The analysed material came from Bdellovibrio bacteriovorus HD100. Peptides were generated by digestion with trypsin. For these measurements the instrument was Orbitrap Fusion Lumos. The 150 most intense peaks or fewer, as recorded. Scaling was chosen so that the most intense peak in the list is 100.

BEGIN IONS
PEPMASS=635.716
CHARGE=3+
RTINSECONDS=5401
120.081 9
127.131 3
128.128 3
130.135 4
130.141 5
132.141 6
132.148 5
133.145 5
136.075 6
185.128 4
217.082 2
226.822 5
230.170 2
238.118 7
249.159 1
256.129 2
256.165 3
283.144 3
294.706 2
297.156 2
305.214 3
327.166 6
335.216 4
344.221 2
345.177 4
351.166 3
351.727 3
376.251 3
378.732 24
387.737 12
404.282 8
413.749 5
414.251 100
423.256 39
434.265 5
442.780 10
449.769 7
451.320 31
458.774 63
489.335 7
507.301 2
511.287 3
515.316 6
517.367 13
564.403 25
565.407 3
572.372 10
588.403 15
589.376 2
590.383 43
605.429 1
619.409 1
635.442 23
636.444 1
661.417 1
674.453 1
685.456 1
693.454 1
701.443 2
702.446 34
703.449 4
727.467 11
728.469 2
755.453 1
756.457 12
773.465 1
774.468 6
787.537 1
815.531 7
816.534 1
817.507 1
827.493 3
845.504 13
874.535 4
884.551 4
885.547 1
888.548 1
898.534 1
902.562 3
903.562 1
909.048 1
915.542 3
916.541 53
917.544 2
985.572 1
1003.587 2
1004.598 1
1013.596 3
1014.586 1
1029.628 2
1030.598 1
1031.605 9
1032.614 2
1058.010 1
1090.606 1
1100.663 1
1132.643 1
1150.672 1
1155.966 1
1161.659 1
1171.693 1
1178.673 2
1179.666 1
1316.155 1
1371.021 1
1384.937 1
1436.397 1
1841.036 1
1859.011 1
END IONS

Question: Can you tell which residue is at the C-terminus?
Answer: K (lysine).

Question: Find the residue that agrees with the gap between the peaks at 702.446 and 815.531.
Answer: The peaks are 113.085 apart, matching leucine or isoleucine (L/I) with residue mass 113.084.

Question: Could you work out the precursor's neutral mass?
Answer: In daltons, 1904.126, from (m/z − 1.00728) × 3.

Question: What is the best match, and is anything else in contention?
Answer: [+304.2071]-VLANLSEFYLK[+304.2071]
Assignment confidence: near certain

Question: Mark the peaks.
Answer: 451.320: y1 +K[+304.2071]; 564.403: y2 +L; 727.467: y3 +Y; 874.535: y4 +F; 1090.606: y6 +SE; 404.282: b1 +[+304.2071]-V; 517.367: b2 +L; 588.403: b3 +A; 702.446: b4 +N; 815.531: b5 +L; 902.562: b6 +S; 1031.605: b7 +E; 1178.673: b8 +F; 985.572: y5-H2O; 884.551: b6-H2O; 1013.596: b7-H2O; 1014.586: b7-NH3; 674.453: a4; 787.537: a5; 1150.672: a8; 120.081: immonium F; 136.075: immonium Y; 305.214: cleaved tag; 127.131: reporter ion; 128.128: reporter ion; 130.135: reporter ion; 130.141: reporter ion; 132.141: reporter ion; 132.148: reporter ion; 133.145: reporter ion; 565.407: y2 iso1; 703.449: b4 iso1; 728.469: y3 iso1; 816.534: b5 iso1; 885.547: b6-H2O iso1; 903.562: b6 iso1; 1032.614: b7 iso1; 1179.666: b8 iso1

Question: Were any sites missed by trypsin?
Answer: No.

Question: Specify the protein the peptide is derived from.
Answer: Deoxyribodipyrimidine photolyase-class I (phr, Q6ML17), residues 157 to 167.